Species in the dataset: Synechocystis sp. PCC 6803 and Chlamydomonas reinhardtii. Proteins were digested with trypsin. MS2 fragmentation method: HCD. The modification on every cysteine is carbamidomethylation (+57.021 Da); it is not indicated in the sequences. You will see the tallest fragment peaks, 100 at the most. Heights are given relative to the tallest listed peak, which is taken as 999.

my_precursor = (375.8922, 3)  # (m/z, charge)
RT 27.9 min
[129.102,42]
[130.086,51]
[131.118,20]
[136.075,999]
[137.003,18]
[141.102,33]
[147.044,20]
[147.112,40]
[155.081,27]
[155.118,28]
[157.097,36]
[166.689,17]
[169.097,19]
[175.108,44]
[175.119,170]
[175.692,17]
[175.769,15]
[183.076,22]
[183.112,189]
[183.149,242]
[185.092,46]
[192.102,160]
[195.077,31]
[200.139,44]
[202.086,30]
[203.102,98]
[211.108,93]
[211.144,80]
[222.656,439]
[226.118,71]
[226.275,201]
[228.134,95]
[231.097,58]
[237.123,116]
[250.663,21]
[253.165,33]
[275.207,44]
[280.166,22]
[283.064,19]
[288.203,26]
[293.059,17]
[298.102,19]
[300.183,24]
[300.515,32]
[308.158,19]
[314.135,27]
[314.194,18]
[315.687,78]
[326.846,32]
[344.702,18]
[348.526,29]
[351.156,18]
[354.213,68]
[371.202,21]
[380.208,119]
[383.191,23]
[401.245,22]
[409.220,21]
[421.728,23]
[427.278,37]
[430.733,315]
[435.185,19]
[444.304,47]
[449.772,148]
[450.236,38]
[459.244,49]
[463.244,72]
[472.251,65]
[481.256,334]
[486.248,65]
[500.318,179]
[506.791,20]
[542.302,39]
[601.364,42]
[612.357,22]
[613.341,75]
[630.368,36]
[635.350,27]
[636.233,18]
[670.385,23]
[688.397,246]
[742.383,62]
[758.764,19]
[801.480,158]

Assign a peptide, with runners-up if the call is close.
LNPLSTPQKK 99%

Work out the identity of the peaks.
147.112 y1 | 275.207 y2 | 500.318 y4 | 250.663 y4^2+ | 601.364 y5 | 688.397 y6 | 344.702 y6^2+ | 801.480 y7 | 401.245 y7^2+ | 449.772 y8^2+ | 300.183 y8^3+ | 506.791 y9^2+ | 228.134 b2 | 129.102 y1-18 | 130.086 y1-17 | 670.385 y6-18 | 211.108 b2-17 | 308.158 b3-17 | 200.139 a2